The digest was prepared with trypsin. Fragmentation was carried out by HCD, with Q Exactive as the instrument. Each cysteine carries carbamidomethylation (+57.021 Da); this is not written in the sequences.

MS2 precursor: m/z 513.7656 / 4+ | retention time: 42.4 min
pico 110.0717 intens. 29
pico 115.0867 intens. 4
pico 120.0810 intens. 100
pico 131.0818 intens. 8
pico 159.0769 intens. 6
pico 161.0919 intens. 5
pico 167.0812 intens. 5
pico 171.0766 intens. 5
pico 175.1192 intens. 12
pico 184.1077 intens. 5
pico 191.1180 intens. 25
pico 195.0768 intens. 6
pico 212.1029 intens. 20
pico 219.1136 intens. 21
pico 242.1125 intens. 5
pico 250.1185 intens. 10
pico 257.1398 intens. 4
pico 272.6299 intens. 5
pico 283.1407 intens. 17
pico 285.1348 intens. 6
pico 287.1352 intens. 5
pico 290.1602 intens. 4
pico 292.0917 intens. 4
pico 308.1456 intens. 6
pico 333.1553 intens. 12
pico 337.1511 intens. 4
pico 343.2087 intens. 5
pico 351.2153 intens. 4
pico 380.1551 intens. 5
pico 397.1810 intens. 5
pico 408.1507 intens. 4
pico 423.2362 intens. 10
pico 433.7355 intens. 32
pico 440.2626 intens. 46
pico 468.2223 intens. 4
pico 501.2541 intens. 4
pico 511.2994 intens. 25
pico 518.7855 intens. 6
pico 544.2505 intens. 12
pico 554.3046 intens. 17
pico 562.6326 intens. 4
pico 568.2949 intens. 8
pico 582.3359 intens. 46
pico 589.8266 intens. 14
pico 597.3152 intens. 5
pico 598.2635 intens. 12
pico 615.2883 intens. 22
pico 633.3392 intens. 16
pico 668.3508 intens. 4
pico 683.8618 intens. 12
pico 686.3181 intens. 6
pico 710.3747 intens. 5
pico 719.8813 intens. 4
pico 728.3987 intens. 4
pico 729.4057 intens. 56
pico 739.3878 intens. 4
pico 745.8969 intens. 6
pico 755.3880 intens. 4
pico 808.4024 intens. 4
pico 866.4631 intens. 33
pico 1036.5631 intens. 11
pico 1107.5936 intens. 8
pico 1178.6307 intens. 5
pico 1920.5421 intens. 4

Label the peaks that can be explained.
175.1192 y1; 343.2087 y3; 440.2626 y4; 511.2994 y5; 582.3359 y6; 729.4057 y7; 866.4631 y8; 433.7355 y8++; 1036.5631 y10; 518.7855 y10++; 1107.5936 y11; 554.3046 y11++; 1178.6307 y12; 589.8266 y12++; 633.3392 y13++; 683.8618 y14++; 219.1136 b2; 333.1553 b3; 544.2505 b5; 615.2883 b6; 686.3181 b7; 423.2362 y4-NH3; 710.3747 y15-H2O++; 745.8969 y16-H2O++; 598.2635 b6-NH3; 191.1180 a2; 131.0818 int. SA-CO; 159.0769 int. SA; 184.1077 int. NP-CO; 212.1029 int. NP; 257.1398 int. HF-CO; 283.1407 int. ANP; 285.1348 int. HF; 287.1352 int. SAAG; 397.1810 int. ANPN; 110.0717 H immonium; 120.0810 F immonium

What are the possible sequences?
FANPNAATSAAGIHFAAPPAR
Assignment confidence: secure

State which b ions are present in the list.
b2, b3, b5, b6 and b7.

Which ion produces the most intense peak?
Assignment for m/z 120.0810: F immonium, i.e. the immonium ion of phenylalanine.

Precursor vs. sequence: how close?
The m/z calculates to 513.7657, so the error is -0.2 ppm.